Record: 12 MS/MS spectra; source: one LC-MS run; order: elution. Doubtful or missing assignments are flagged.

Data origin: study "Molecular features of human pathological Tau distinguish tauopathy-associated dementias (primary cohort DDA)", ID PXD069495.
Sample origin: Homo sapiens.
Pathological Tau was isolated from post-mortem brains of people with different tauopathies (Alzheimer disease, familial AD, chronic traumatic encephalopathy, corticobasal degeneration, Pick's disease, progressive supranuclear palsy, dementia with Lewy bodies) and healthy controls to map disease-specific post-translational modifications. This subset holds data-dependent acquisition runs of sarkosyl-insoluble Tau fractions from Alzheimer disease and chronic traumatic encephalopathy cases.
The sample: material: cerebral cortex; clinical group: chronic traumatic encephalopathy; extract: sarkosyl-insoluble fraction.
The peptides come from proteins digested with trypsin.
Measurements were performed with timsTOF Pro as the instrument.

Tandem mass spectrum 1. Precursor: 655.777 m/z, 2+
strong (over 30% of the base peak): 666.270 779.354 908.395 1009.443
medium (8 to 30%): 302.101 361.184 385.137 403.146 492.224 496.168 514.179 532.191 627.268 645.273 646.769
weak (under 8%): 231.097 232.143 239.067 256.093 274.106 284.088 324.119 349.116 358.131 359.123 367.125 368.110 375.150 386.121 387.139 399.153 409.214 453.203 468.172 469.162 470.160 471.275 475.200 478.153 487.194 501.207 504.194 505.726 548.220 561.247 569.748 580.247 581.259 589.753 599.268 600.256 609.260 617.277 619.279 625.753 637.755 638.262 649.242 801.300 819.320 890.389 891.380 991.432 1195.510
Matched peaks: 231.097 [internal ET] | 232.143 [y2] | 274.106 [a3] | 284.088 [b3-H2O] | 302.101 [b3] | 361.184 [y3] | 375.150 [a4] | 385.137 [b4-H2O] | 386.121 [b4-NH3] | 403.146 [b4] | 475.200 [y4-NH3] | 492.224 [y4] | 504.194 [a5] | 514.179 [b5-H2O] | 532.191 [b5] | 548.220 [internal ELC[Propionamide]M] | 569.748 [y9²⁺] | 617.277 [a6] | 627.268 [b6-H2O] | 645.273 [b6] | 646.769 [precursor-H2O²⁺] | 649.242 [y5-NH3] | 666.270 [y5] | 779.354 [y6] | 819.320 [b7] | 890.389 [y7-H2O] | 891.380 [y7-NH3] | 908.395 [y7] | 991.432 [y8-H2O] | 1009.443 [y8] | 1195.510 [y10]
Sequence: N[Deamidated]GETELC[Propionamide]MEGR (prob. 0.99)
Matched intensity: 84%
Observed mass: 1309.539 Da

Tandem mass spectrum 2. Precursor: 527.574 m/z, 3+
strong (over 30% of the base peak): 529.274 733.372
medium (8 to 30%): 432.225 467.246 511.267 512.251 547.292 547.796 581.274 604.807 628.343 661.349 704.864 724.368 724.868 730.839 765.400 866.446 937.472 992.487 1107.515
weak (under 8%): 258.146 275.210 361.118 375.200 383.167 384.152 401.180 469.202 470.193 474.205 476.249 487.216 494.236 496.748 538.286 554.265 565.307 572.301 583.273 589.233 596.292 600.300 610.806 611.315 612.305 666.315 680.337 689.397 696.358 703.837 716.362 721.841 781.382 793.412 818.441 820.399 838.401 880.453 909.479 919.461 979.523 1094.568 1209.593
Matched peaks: 275.210 [y2] | 361.118 [b3] | 474.205 [b4] | 496.748 [y7²⁺] | 554.265 [y8²⁺] | 589.233 [b5] | 610.806 [y9²⁺] | 666.315 [y10-H2O²⁺] | 689.397 [y5] | 703.837 [y11²⁺] | 818.441 [y6] | 992.487 [y7] | 1107.515 [y8]
Sequence: C[Propionamide]GEIDC[Propionamide]EDWIKK (prob. 0.90)
Matched intensity: 11%
Observed mass: 1579.700 Da

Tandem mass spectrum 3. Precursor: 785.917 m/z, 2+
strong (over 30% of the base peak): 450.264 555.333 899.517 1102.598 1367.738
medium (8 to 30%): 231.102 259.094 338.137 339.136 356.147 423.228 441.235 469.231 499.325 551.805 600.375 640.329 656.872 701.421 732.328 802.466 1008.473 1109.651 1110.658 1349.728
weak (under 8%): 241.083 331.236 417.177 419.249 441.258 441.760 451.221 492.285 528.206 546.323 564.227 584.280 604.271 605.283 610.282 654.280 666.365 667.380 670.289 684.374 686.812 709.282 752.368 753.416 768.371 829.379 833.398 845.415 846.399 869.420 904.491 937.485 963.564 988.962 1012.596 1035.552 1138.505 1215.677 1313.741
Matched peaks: 231.102 [a2] | 241.083 [b2-H2O] | 259.094 [b2] | 331.236 [y3] | 338.137 [b3-H2O] | 356.147 [b3] | 441.235 [a4] | 451.221 [b4-H2O] | 469.231 [b4] | 499.325 [y5] | 551.805 [y9²⁺] | 600.375 [y6] | 656.872 [y11²⁺] | 701.421 [y7] | 1102.598 [y9] | 1215.677 [y10]
Sequence: EEPLPT[HexNAc]TTPAAIK (prob. 0.55)
Observed mass: 1569.819 Da

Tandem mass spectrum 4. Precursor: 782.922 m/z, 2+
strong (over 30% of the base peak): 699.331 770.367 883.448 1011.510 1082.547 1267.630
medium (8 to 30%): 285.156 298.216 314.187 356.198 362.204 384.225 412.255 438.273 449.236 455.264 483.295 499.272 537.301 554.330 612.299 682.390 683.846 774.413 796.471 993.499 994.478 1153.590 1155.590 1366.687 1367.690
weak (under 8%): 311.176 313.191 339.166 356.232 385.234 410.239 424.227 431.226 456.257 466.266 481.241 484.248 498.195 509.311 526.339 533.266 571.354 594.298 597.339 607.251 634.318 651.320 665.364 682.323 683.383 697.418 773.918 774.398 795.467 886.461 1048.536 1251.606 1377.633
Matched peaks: 285.156 [internal VNA] | 298.216 [b3] | 362.204 [y3] | 384.225 [internal VVNA] | 412.255 [b4] | 431.226 [y4-H2O] | 449.236 [y4] | 466.266 [b5-NH3] | 483.295 [b5] | 526.339 [a6] | 533.266 [y10-NH3²⁺] | 537.301 [b6-NH3] | 554.330 [b6] | 612.299 [y5] | 634.318 [y12²⁺] | 665.364 [b7-NH3] | 682.390 [b7] | 683.846 [y13²⁺] | 699.331 [y6] | 770.367 [y7] | 773.918 [precursor-H2O²⁺] | 774.413 [precursor-NH3²⁺] | 795.467 [b8] | 883.448 [y8] | 993.499 [y9-H2O] | 994.478 [y9-NH3] | 1011.510 [y9] | 1082.547 [y10] | 1153.590 [y11] | 1267.630 [y12] | 1366.687 [y13] | 1367.690 [y13 M+1]
Sequence: VVVNAAQLASYSQSK (prob. 0.99)
Matched intensity: 75%
Observed mass: 1563.829 Da

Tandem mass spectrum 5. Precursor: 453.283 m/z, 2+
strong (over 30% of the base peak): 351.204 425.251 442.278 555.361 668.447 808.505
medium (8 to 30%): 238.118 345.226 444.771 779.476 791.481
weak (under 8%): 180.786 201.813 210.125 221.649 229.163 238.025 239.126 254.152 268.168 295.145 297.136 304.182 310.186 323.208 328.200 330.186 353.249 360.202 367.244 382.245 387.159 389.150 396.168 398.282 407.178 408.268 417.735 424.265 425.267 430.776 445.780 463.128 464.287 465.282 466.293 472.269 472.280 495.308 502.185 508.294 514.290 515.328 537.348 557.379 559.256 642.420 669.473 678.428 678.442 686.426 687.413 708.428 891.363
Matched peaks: 210.125 [a3] | 238.118 [b3] | 268.168 [internal LPG] | 323.208 [a4] | 351.204 [b4] | 424.265 [y4-H2O] | 425.251 [y4-NH3] | 442.278 [y4] | 444.771 [precursor-NH3²⁺] | 464.287 [b5] | 555.361 [y5] | 668.447 [y6]
Sequence: S[Dehydrated]APLLLPGR (prob. 0.15) or S[Dehydrated]APLLPLGR (prob. 0.05)
These differ by one swap of neighbours.
Observed mass: 904.551 Da

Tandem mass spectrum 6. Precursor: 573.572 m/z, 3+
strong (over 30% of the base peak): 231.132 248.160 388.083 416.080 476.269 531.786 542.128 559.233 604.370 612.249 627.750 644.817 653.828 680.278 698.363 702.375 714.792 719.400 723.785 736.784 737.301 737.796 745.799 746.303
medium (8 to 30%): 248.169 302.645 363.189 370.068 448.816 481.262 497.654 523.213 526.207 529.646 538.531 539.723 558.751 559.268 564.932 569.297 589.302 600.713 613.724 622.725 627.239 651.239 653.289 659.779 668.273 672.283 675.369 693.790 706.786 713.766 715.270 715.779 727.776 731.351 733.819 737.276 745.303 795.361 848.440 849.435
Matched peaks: 231.132 [y2-NH3] | 248.160 [y2] | 363.189 [y3] | 476.269 [y4] | 481.262 [y8²⁺] | 531.786 [y9²⁺] | 589.302 [y10²⁺] | 604.370 [y5] | 680.278 [y11²⁺] | 702.375 [y6-NH3] | 719.400 [y6] | 727.776 [b12-NH3²⁺] | 736.784 [y12-H2O²⁺] | 737.276 [y12-NH3²⁺] | 745.799 [y12²⁺] | 746.303 [y12²⁺ M+1] | 848.440 [y7]
Sequence: DIMEDTIEDKLDTK + an iron(III) ion in place of three protons (+52.911 Da) (site open) (prob. 0.90)
Observed mass: 1717.694 Da

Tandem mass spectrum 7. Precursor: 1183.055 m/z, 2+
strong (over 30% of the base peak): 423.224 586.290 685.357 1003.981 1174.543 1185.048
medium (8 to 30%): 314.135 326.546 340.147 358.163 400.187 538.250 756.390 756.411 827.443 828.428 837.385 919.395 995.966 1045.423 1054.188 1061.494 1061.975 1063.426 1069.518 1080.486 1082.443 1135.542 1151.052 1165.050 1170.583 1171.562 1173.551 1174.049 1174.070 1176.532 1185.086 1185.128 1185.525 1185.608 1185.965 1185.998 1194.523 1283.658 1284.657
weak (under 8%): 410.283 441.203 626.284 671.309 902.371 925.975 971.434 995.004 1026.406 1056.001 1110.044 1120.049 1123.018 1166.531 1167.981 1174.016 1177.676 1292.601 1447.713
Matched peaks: 314.135 [internal DPT] | 340.147 [b3-H2O] | 358.163 [b3] | 423.224 [y3] | 538.250 [b5-H2O] | 586.290 [y4] | 685.357 [y5] | 756.390 [y6] | 827.443 [y7] | 1003.981 [y17²⁺] | 1061.494 [y18²⁺] | 1063.426 [b9-H2O] | 1069.518 [y9] | 1170.583 [y10] | 1173.551 [precursor-H2O²⁺] | 1174.049 [precursor-NH3²⁺] | 1174.543 [precursor-NH3²⁺ M+1] | 1176.532 [b10-H2O] | 1194.523 [b10] | 1283.658 [y11] | 1284.657 [y11 M+1]
Sequence: ELDPTNM[Oxidation]TYITNQAAVYFEK with an M+1 precursor (prob. 0.90)
Matched intensity: 55%
Observed mass: 2364.095 Da (M+1 peak)

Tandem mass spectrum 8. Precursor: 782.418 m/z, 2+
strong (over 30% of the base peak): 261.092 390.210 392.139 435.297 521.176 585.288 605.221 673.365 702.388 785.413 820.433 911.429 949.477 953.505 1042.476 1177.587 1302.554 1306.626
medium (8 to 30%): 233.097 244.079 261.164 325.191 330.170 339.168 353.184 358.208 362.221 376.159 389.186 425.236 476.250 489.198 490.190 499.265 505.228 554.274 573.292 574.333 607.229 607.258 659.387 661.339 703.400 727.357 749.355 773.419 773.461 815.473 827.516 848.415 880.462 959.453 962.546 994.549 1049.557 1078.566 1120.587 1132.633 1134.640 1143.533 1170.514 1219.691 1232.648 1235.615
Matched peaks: 390.210 [y3] | 489.198 [b6] | 574.333 [y5] | 702.388 [y6] | 749.355 [b8] | 773.419 [precursor-H2O²⁺] | 815.473 [y7] | 962.546 [y8] | 1132.633 [y10] | 1219.691 [y11]
Sequence: N[Deamidated]SAASGLFIQAIQSR (prob. 0.75)
Observed mass: 1562.821 Da

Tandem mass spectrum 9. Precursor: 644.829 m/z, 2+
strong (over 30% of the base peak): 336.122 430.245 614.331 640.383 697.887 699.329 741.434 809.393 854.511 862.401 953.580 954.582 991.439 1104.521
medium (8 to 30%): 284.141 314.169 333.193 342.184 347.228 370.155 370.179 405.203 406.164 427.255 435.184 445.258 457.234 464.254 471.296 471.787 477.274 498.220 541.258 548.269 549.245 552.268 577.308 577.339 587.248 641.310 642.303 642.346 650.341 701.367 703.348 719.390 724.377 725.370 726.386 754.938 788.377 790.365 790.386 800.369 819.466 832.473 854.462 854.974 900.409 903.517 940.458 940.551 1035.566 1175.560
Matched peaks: 314.169 [internal ALE] | 405.203 [y3] | 427.255 [b4] | 552.268 [y4] | 587.248 [internal EYFF] | 699.329 [y5] | 719.390 [b6-H2O] | 862.401 [y6] | 991.439 [y7] | 1104.521 [y8] | 1175.560 [y9]
Sequence: LALEYFFEEK (prob. 0.99)
Matched intensity: 30%
Observed mass: 1287.643 Da

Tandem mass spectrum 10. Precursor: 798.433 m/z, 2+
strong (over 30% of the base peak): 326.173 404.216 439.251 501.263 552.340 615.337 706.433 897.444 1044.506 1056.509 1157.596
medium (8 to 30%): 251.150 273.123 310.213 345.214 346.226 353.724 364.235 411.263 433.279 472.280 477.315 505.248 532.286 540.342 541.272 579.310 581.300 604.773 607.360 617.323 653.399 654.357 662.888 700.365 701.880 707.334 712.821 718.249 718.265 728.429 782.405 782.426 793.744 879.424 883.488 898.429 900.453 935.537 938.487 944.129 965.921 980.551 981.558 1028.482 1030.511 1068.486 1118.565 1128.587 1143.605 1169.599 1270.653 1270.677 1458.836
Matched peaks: 251.150 [b2] | 346.226 [b3-H2O] | 364.235 [b3] | 477.315 [b4] | 501.263 [y4-NH3] | 615.337 [y5] | 728.429 [y6] | 980.551 [b8] | 981.558 [b8 M+1] | 1118.565 [y9]
Sequence: HLIIENFIPLEEK with an M+1 precursor (prob. 0.55) or HLIIEN[Deamidated]FIPLEEK (prob. 0.30)
A deamidated peptide is hard to tell from a heavier isotope of the unmodified one.
Observed mass: 1594.851 Da (M+1 peak)

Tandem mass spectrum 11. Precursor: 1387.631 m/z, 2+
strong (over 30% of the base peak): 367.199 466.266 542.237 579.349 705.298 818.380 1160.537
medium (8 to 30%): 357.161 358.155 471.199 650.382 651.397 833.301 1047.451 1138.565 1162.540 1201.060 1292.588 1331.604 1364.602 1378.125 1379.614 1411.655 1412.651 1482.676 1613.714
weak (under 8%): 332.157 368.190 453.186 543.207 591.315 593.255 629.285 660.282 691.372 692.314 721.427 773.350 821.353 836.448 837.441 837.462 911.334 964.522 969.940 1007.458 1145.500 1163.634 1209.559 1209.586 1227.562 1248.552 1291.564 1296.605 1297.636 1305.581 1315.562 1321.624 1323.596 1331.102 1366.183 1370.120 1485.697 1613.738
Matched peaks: 358.155 [b3] | 367.199 [y3] | 466.266 [y4] | 579.349 [y5] | 650.382 [y6] | 721.427 [y7] | 836.448 [y8] | 964.522 [y9] | 969.940 [y18-NH3²⁺] | 1138.565 [y10] | 1292.588 [b11] | 1296.605 [y12] | 1321.624 [y24-H2O²⁺] | 1411.655 [y13] | 1412.651 [y13 M+1] | 1482.676 [y14] | 1613.738 [y15]
Sequence: [Carbamyl]-AGWNAYIDNLMADGTC[Propionamide]QDAAIVGYK (prob. 0.45)
Observed mass: 2773.247 Da

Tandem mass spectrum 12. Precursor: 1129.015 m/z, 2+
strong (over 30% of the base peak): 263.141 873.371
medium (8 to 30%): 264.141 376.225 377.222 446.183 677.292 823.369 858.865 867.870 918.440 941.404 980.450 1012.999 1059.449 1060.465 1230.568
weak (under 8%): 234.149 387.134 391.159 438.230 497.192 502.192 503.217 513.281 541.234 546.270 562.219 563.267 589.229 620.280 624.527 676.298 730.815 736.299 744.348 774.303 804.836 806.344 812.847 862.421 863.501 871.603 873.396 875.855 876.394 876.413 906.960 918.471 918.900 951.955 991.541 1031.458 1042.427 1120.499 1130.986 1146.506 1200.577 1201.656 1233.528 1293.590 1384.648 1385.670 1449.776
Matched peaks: 263.141 [y2] | 376.225 [y3] | 391.159 [internal DFQ] | 502.192 [b5] | 589.229 [b6] | 774.303 [b8] | 873.371 [b9] | 1031.458 [a10] | 1042.427 [b10-NH3] | 1059.449 [b10] | 1120.499 [precursor-NH3²⁺] | 1384.648 [y11]
Sequence: M[Oxidation]EPAGSQGVWGLDDFQFLPF (prob. 0.75) or MEP[Oxidation]AGSQGVWGLDDFQFLPF (prob. 0.15)
The doubt is over which residue is modified.
Observed mass: 2256.015 Da